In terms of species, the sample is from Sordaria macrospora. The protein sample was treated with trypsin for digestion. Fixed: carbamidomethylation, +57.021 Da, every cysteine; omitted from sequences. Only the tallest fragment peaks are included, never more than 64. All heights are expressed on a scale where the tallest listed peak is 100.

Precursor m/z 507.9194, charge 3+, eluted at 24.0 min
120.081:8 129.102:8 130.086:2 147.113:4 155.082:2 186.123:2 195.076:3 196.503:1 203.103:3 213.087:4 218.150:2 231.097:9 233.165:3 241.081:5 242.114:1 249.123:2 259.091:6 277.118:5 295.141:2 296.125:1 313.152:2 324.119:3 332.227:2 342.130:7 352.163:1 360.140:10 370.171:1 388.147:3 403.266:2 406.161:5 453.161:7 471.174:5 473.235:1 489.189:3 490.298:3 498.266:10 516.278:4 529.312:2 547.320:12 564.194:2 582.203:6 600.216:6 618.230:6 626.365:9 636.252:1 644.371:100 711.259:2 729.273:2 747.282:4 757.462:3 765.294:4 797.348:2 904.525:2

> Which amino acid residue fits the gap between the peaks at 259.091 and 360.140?
Gap 101.049: threonine (T), residue mass 101.048.

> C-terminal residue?
It is lysine (K).

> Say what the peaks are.
| m/z | ion |
|---|---|
| 120.081 | immonium F |
| 129.102 | y(1)-H2O |
| 130.086 | y(1)-NH3 |
| 147.113 | y(1) |
| 155.082 | internal-PG |
| 186.123 | internal-GK |
| 231.097 | a(2) |
| 241.081 | b(2)-H2O |
| 242.114 | internal-PGS |
| 249.123 | internal-EF-CO |
| 259.091 | b(2) |
| 277.118 | internal-EF |
| 313.152 | internal-PGSA |
| 332.227 | y(3) |
| 342.130 | b(3)-H2O |
| 360.140 | b(3) |
| 370.171 | internal-PGSAG |
| 403.266 | y(4) |
| 406.161 | internal-EEF |
| 471.174 | b(4)-H2O |
| 490.298 | y(5) |
| 498.266 | internal-PGSAGK |
| 529.312 | y(6)-H2O |
| 547.320 | y(6) |
| 600.216 | b(5)-H2O |
| 618.230 | b(5) |
| 626.365 | y(7)-H2O |
| 644.371 | y(7) |
| 747.282 | b(6)-H2O |
| 757.462 | y(8) |
| 765.294 | b(6) |
| 904.525 | y(9) |

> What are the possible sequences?
* EETEEFIPGSAGKK | 99%

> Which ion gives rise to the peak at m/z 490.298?
The identity of the m/z 490.298 peak is y(5): the last 5 residues (SAGKK), charge 1+.